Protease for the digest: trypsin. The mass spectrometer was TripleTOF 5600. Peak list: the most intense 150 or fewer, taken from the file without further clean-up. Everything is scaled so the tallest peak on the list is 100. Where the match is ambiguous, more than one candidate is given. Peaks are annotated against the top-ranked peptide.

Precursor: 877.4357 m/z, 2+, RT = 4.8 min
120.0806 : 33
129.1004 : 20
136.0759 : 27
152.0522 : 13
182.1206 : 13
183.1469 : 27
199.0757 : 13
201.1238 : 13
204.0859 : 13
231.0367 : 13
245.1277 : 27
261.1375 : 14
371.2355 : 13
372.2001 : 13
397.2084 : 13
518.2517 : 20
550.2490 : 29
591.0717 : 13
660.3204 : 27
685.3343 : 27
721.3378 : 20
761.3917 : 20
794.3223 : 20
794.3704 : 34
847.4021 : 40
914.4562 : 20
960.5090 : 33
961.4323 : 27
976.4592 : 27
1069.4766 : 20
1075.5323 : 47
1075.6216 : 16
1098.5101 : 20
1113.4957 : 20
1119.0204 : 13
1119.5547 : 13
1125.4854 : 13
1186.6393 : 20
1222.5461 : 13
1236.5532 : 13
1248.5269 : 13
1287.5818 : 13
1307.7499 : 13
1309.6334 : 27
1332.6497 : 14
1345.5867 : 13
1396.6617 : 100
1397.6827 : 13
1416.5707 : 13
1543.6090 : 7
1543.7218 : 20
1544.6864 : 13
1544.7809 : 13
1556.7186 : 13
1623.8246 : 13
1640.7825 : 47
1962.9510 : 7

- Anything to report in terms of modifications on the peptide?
  No.

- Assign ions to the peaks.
  518.2517 y4 | 847.4021 y7 +LTD | 960.5090 y8 +I | 1075.5323 y9 +D | 1309.6334 y11 +SF | 1396.6617 y12 +S | 1543.7218 y13 +F | 1640.7825 y14 +P | 794.3704 b7 | 183.1469 a2 | 120.0806 imm F

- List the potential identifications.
  1. IPFSSFDILTDDEVR (near certain, 99%)

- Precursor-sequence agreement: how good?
  Referenced to the computed m/z of 877.4358, the error is -0.1 ppm.